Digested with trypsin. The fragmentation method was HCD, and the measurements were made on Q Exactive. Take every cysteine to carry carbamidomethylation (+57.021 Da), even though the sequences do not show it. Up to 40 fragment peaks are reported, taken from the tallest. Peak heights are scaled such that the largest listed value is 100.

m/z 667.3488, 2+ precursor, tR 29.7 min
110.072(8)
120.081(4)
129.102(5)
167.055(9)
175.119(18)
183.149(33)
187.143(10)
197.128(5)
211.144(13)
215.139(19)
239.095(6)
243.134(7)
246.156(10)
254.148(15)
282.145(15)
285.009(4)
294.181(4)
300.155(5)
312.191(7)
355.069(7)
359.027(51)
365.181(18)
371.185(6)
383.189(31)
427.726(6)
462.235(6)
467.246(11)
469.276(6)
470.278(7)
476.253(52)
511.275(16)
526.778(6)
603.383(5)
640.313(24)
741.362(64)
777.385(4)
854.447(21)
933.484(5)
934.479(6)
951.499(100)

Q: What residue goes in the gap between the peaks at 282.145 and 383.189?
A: Here the gap is 101.044, a match for threonine (T) with its residue mass of 101.048.

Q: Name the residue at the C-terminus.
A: R, that is, arginine.

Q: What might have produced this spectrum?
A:
1. [-17.0265]-QGLTPLTEQHAR (99%)

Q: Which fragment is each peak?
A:
mz,ion
951.499,y8
741.362,y6
476.253,y8++
183.149,int PL-CO
383.189,b4
640.313,y5
854.447,y7
215.139,int LT
365.181,b4-H2O
175.119,y1
511.275,y4
282.145,b3
254.148,a3
211.144,int PL
467.246,y8-H2O++
246.156,y2
187.143,int LT-CO
110.072,imm. H
312.191,int LTP
934.479,y8-NH3
371.185,y6++
427.726,y7++
462.235,b5-H2O
526.778,y9++
197.128,int LT-H2O
294.181,int LTP-H2O